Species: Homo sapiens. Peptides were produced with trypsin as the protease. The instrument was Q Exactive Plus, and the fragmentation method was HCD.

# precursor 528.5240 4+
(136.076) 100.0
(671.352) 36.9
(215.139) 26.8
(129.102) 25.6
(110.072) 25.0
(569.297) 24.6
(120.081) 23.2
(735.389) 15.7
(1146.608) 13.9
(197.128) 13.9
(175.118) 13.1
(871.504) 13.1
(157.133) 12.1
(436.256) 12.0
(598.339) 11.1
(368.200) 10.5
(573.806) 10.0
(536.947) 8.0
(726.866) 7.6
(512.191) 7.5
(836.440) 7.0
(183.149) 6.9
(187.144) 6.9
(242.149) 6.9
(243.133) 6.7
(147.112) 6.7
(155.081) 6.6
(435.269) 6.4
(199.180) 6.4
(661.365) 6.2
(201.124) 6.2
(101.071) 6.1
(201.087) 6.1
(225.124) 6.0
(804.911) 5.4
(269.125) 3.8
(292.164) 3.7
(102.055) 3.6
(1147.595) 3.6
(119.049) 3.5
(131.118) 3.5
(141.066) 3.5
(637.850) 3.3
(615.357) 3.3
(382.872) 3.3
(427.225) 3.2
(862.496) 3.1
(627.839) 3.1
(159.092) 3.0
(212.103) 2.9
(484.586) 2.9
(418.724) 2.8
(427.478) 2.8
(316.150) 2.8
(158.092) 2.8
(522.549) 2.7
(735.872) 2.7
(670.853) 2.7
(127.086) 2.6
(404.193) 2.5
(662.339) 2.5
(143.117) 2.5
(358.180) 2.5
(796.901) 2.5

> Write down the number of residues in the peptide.
Number of residues: 17.

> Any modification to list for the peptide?
No modification to report.

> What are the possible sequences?
ELYPGNYKPNVTHYFLR [0.99]

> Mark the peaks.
{"a(1)": 102.055, "Imm-H": 110.072, "Imm-F": 120.081, "PG-CO internal": 127.086, "Imm-Y": 136.076, "PG internal": 155.081, "y(1)-NH3": 158.092, "y(1)": 175.118, "VT internal": 201.124, "PN internal": 212.103, "a(2)": 215.139, "b(2)-H2O": 225.124, "b(2)": 243.133, "PGN internal": 269.125, "YK internal": 292.164, "y(5)++": 368.200, "y(9)+++": 382.872, "y(6)++": 418.724, "y(14)++++": 427.225, "y(14)++++ isotope": 427.478, "y(3)": 435.269, "y(13)+++": 536.947, "y(14)+++": 569.297, "y(9)++": 573.806, "y(4)": 598.339, "y(10)++": 637.850, "y(5)": 735.389, "y(13)++": 804.911, "y(6)": 836.440, "y(9)": 1146.608}